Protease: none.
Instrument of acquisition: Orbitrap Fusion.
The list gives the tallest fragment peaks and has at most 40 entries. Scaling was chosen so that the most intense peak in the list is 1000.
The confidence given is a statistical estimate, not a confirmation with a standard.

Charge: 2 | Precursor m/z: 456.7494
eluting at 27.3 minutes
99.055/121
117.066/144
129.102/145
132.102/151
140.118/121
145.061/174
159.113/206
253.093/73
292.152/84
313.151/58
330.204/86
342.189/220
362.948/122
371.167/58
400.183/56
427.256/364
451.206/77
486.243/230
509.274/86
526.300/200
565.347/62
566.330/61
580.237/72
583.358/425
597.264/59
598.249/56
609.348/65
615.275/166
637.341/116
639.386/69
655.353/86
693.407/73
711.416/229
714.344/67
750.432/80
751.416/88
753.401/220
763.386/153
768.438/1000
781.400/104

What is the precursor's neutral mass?
911.484 Da, obtained as 2 × (m/z − 1.00728).

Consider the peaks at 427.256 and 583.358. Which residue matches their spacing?
The observed gap, 156.102, agrees with the residue mass of arginine (R), 156.101.

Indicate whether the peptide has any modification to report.
No, none to report.

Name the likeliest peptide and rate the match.
GSGQRPPTI - 0.99

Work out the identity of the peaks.
117.07 a2, 132.10 y1, 145.06 b2, 292.15 b6 2+, 330.20 y3, 342.19 internal GQR, 427.26 y4, 486.24 b5, 565.35 y5-H2O, 566.33 y5-NH3, 583.36 y5, 693.41 y6-H2O, 711.42 y6, 750.43 y7-H2O, 751.42 y7-NH3, 753.40 a8, 763.39 b8-H2O, 768.44 y7, 781.40 b8

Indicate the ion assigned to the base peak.
The peak at m/z 768.438 is assigned to y7, which represents the last 7 residues (GQRPPTI), charge 1+.